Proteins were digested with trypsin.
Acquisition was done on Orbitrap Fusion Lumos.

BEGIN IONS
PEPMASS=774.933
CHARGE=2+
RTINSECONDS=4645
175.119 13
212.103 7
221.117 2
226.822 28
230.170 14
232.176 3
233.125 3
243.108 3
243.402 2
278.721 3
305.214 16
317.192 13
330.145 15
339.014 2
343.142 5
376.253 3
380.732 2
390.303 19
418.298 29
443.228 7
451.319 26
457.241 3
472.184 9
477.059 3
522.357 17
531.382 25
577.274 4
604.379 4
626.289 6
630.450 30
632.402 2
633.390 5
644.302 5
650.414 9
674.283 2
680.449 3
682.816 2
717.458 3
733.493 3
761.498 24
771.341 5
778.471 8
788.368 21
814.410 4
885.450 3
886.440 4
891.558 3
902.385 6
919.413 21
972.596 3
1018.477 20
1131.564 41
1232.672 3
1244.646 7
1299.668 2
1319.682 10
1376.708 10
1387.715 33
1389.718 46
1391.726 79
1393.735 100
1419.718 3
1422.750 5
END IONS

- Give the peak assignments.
    1131.56 y(10)
  630.45 b(3)
  418.30 b(1)
  531.38 b(2)
  761.50 b(4)
  919.41 y(8)
  788.37 y(7)
  1018.48 y(9)
  390.30 a(1)
  305.21 tag ion
  317.19 y(3)
  175.12 y(1)
  472.18 internal PNME
  902.39 y(8)-NH3
  771.34 y(7)-NH3
  343.14 internal MPN
  577.27 y(5)
  733.49 a(4)
  1232.67 b(8)
  972.60 b(6)

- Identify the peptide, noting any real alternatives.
  (tmtpro)-ILVMPNMEAAR
Confidence: very high

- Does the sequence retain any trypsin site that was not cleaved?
  Zero.